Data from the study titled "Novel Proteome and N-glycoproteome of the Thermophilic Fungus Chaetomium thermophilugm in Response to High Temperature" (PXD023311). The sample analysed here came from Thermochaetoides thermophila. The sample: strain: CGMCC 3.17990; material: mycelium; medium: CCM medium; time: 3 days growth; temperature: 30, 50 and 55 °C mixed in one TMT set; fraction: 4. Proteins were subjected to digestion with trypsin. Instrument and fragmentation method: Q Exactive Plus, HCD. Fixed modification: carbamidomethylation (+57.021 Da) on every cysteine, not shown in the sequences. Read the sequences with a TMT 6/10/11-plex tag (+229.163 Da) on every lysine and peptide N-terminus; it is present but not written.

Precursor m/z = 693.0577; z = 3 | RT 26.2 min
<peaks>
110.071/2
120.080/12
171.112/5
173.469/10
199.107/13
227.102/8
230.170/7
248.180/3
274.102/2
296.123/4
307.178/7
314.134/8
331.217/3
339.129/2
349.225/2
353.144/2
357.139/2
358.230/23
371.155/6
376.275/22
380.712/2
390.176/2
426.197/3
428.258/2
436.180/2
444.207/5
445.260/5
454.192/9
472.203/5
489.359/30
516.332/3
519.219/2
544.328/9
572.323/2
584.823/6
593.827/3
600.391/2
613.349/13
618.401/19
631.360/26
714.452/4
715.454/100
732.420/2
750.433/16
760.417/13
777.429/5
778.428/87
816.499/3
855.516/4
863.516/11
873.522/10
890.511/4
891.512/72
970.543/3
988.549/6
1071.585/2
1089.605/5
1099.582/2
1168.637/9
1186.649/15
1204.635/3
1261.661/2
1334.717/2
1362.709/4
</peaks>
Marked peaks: 376.275 is y1; 489.359 is y2; 618.401 is y3; 715.454 is y4; 358.230 is y4^2; 816.499 is y5; 873.522 is y6; 1186.649 is y9; 593.827 is y9^2; 331.217 is b1; 445.260 is b2; 544.328 is b3; 631.360 is b4; 778.428 is b5; 891.512 is b6; 1089.605 is b8; 1204.635 is b9; 1261.661 is b10; 1362.709 is b11; 600.391 is y3-H2O; 349.225 is y4-H2O^2; 855.516 is y6-H2O; 428.258 is y6-H2O^2; 1168.637 is y9-H2O; 584.823 is y9-H2O^2; 613.349 is b4-H2O; 760.417 is b5-H2O; 516.332 is a3; 750.433 is a5; 863.516 is a6; 1334.717 is a11; 171.112 is int. PT-CO; 199.107 is int. PT; 227.102 is int. PE; 274.102 is int. TDG; 296.123 is int. PTD-H2O; 314.134 is int. PTD; 371.155 is int. PTDG; 472.203 is int. PTDGT; 120.080 is Imm-F; 230.170 is cleaved tag
Proposed sequence: TNVSFIPTDGTPELK
Match confidence: 99%
Modifications: only the fixed ones
Elemental formula: C88[13C]8H155N19[15N]2O29
Precursor error: +0.2 ppm
Protein match: Arginine biosynthesis bifunctional protein ArgJ, mitochondrial (CTHT_0066530, G0SGJ3)
Location: 418-432
Organism: Chaetomium thermophilum